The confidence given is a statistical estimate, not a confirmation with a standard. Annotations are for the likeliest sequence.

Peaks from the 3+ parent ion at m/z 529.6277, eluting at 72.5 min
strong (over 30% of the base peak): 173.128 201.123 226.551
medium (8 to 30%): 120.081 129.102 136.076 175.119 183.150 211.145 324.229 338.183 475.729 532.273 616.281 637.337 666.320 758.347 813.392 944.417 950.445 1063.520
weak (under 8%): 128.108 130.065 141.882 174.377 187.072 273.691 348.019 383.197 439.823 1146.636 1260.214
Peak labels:
m/z 120.081: imm F
m/z 136.076: imm Y
m/z 173.128: a2+
m/z 175.119: y1+
m/z 183.150: int LP-CO
m/z 201.123: b2+
m/z 211.145: int LP
m/z 324.229: int LPI
m/z 338.183: y2+
m/z 475.729: y7++
m/z 532.273: y8++
m/z 637.337: y10++
m/z 666.320: y5+
m/z 813.392: y6+
m/z 950.445: y7+
m/z 1063.520: y8+
Ranking:
* TVLPIIHFNDVYR (confidence 0.99)
Formula: C75H115N19O19
Error: -0.2 ppm
Bonds covered: 8 of 12
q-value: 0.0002
Source protein: 5'-Nucleotidase C-terminal domain-containing protein (FOMPIDRAFT_1044341, S8ESG0)
Position in protein: 2-14
Observed mass: 1585.861 Da
Residues whose order the peaks leave open: T1-V2, P4-I5, N9-V11

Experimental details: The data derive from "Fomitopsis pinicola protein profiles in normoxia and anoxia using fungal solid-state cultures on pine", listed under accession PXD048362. Sampled organism(s): Fomitopsis pinicola. Cleaved with trypsin. Instrument for these spectra: Orbitrap Exploris 480.